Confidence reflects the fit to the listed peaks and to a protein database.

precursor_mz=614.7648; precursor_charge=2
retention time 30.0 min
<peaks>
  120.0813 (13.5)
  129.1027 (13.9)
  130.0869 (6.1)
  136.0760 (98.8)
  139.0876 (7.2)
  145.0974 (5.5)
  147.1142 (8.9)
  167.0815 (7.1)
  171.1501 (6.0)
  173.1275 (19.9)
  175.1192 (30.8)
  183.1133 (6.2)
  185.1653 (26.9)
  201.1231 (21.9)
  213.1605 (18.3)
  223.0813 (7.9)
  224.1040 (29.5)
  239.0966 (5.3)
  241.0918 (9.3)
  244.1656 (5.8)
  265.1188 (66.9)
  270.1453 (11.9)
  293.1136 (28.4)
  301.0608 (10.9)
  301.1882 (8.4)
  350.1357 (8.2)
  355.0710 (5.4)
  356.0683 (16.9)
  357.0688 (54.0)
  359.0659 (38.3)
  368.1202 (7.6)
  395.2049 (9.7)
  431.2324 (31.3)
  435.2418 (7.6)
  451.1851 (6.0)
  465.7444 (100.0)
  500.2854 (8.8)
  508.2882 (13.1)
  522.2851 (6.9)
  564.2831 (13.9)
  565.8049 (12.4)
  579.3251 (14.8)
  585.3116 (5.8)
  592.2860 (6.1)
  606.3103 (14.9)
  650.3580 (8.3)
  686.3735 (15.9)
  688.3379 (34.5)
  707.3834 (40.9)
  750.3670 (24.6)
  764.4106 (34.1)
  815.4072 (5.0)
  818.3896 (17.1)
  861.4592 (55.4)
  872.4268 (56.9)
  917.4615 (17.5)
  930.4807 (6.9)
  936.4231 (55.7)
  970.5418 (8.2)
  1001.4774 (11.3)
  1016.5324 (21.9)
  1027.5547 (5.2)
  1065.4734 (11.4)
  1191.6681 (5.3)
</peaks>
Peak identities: [(175.1192, "y1"), (435.2418, "y3"), (564.2831, "y4"), (750.3670, "y5"), (936.4231, "y7"), (1065.4734, "y8"), (293.1136, "b2"), (350.1357, "b3"), (500.2854, "y4-64"), (815.4072, "y6-64"), (872.4268, "y7-64"), (1001.4774, "y8-64"), (265.1188, "a2"), (136.0760, "Imm-Y")]
Best match: YEGEWEM(+15.99)LR, high
Mods: oxidation on M7 | Chemical formula: C54H77N13O18S | Mass error: -6.5 ppm | Share of listed intensity explained: 33% | Bonds covered: 7 of 8 | Residues whose order the peaks leave open: M7-L8

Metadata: Enzyme: trypsin. The spectra come from LTQ Orbitrap Elite, and fragmentation was by HCD.